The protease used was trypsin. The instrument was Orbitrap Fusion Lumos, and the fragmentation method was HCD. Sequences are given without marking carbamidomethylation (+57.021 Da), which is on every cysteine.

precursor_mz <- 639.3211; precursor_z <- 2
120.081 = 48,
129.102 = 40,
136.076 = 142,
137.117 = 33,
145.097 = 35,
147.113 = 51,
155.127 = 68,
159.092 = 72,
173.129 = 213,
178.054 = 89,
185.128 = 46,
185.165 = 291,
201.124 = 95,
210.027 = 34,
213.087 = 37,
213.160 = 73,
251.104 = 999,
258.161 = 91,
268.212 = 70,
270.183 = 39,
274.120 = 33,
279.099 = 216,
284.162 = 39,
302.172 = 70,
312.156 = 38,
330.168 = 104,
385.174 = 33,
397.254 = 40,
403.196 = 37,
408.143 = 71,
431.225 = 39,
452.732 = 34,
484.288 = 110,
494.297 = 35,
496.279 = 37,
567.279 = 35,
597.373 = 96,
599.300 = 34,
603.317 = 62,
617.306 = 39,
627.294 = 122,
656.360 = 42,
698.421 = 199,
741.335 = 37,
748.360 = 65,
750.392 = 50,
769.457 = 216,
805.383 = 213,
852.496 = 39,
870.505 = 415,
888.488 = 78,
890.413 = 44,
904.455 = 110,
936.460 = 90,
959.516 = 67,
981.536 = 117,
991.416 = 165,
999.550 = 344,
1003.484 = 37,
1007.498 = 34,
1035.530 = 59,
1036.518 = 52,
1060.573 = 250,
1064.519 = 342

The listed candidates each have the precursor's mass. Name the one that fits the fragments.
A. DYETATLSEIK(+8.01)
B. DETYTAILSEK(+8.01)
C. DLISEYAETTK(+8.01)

Final answer: A, DYETATLSEIK(+8.01). Matched b and y ion counts: 11 for A, 4 for B and 1 for C.

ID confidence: 0.99
Annotation: 136.08 is imm Y | 137.12 is y(1)-H2O | 155.13 is y(1) | 173.13 is internal LS-CO | 201.12 is internal LS | 251.10 is a(2) | 268.21 is y(2) | 279.10 is b(2) | 284.16 is internal TLS-H2O | 302.17 is internal TLS | 312.16 is internal LSE-H2O | 330.17 is internal LSE | 397.25 is y(3) | 408.14 is b(3) | 484.29 is y(4) | 597.37 is y(5) | 698.42 is y(6) | 769.46 is y(7) | 852.50 is y(8)-H2O | 870.51 is y(8) | 981.54 is y(9)-H2O | 999.55 is y(9)